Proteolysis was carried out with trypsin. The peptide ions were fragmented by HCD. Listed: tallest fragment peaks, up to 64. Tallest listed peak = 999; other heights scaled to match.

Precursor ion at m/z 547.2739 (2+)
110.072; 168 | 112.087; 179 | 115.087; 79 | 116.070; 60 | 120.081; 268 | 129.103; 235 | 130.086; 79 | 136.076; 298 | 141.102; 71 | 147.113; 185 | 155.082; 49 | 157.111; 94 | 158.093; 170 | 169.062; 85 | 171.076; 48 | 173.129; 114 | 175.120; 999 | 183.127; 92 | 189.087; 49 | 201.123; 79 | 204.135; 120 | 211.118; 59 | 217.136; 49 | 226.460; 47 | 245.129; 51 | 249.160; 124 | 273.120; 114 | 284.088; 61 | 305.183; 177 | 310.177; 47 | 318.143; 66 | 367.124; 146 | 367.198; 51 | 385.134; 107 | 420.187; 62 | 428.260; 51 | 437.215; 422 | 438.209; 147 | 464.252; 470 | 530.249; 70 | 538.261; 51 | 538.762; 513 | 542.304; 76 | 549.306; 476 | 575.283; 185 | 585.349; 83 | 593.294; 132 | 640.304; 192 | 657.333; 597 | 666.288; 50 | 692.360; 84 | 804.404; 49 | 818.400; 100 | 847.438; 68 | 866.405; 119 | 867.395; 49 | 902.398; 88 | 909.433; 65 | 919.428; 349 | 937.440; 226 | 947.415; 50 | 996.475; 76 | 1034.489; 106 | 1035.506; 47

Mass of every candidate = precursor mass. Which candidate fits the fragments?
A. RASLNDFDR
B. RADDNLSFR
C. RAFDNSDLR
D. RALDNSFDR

RASLNDFDR, listed as A.

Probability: 99%
Fragment ions:
  175.120 y_1
  657.333 b_6
  538.762 parent-NH3^2
  437.215 y_3
  919.428 b_8
  120.081 immonium F
  937.440 y_8
  640.304 b_6-NH3
  112.087 immonium R-NH3
  158.093 y_1-NH3
  866.405 y_7
  173.129 internal-SL-CO
  273.120 y_2-NH3
  902.398 b_8-NH3
  201.123 internal-SL
  542.304 b_5
  420.187 y_3-NH3
  211.118 b_2-NH3
  428.260 b_4
  538.261 parent-H2O^2
  666.288 y_5
  804.404 b_7
Apparently also in the isolation window: EGDTVEPGYK, 2+, precursor 547.75. Ions: y_1 147.113, y_2 310.177, y_3 367.198, y_4 464.252, y_5 593.294, y_6 692.360